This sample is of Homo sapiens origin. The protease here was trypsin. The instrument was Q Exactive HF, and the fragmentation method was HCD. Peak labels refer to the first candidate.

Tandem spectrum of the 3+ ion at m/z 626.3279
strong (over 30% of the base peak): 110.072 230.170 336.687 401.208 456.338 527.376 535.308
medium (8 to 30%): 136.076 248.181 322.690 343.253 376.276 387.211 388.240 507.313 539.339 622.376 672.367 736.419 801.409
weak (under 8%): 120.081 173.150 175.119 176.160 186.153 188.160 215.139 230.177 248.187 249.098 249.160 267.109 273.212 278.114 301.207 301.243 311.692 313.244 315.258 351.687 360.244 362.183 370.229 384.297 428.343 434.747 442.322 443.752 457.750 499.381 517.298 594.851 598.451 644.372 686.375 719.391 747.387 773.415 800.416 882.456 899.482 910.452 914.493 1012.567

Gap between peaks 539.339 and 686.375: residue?
Between the peaks lies a gap of 147.036, matching methionine (M) with oxidation, for which the residue mass is 147.035.

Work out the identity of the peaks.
{"y1+": 376.276, "y2+": 539.339, "y3+": 686.375, "y4+": 800.416, "b1+": 301.207, "b2+": 388.240, "b3+": 535.308, "b4+": 672.367, "b4++": 336.687, "b5+": 801.409, "b5++": 401.208, "b6+": 914.493, "b6++": 457.750, "y3-CH4SO+": 622.376, "y4-CH4SO+": 736.419, "y5-CH4SO+": 899.482, "y6-CH4SO+": 1012.567, "b2-H2O+": 370.229, "b3-H2O+": 517.298, "a1+": 273.212, "a2+": 360.244, "a3+": 507.313, "a4+": 644.372, "a5+": 773.415, "int. HE-H2O": 249.098, "int. HE": 267.109, "int. YN": 278.114, "imm(H)": 110.072, "imm(F)": 120.081, "imm(Y)": 136.076, "intact tag": 230.170}

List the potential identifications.
[TMT6plex]-ASFHELYNM[Oxidation]YK[TMT6plex]
Posterior probability: 0.99

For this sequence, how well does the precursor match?
The mass error is +1.3 ppm, as the calculated m/z is 626.3271.

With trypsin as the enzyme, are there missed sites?
No missed cleavages.

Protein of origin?
Unconventional myosin-VI (MYO6, Q9UM54), residues 709 to 719.

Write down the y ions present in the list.
y1, y2, y3 and y4.